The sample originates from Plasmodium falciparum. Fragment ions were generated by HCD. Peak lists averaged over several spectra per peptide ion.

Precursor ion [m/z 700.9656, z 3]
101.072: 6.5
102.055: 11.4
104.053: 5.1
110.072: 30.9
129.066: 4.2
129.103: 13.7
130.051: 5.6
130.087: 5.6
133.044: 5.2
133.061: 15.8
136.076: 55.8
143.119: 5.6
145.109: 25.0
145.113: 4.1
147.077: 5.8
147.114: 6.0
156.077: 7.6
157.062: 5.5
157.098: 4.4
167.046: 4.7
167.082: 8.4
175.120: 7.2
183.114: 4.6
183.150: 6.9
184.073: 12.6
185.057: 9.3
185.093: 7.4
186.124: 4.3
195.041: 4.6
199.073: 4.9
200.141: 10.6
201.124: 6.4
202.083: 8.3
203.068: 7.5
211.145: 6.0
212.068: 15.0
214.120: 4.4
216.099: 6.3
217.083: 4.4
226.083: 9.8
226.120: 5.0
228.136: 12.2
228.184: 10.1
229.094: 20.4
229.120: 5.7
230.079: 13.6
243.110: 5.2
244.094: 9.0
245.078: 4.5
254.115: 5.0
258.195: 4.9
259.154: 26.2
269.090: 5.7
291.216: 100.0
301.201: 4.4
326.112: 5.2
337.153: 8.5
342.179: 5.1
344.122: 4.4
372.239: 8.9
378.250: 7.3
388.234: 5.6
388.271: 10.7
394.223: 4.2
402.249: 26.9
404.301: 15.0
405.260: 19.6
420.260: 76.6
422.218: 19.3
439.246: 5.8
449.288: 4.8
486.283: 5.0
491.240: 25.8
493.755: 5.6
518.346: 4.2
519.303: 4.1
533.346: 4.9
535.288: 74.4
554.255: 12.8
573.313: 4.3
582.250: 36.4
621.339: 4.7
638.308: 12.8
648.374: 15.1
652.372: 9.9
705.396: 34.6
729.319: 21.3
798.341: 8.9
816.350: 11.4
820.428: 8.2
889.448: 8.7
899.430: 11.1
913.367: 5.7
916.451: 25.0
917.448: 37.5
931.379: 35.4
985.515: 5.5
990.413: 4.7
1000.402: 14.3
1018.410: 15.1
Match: [+144.1021]-NYC[+57.0215]FSDSPS[+79.9663]NGIDEK[+144.1021]
Reliability: fair, 70%
Other candidates: [+144.1021]-NYC[+57.0215]FSDS[+79.9663]PSNGIDEK[+144.1021] (speculative, 30%)
Assignments for the leading candidate:
291.22 y1 +K[+144.1021]
420.26 y2 +E
535.29 y3 +D
648.37 y4 +I
705.40 y5 +G
259.15 b1 +[+144.1021]-N
422.22 b2 +Y
582.25 b3 +C[+57.0215]
729.32 b4 +F
816.35 b5 +S
931.38 b6 +D
1018.41 b7 +S
402.25 y2-H2O
985.52 y8-H3PO4
798.34 b5-H2O
913.37 b6-H2O
1000.40 b7-H2O
394.22 a2
554.26 a3
990.41 a7
157.10 int. SP-CO
167.08 int. SP-H2O
185.06 int. SD-H2O
185.09 int. SP
201.12 int. ID-CO
203.07 int. SD
217.08 int. DE-CO
229.12 int. ID
245.08 int. DE
102.06 imm. E
133.04 imm. C(cam)
136.08 imm. Y
145.11 intact tag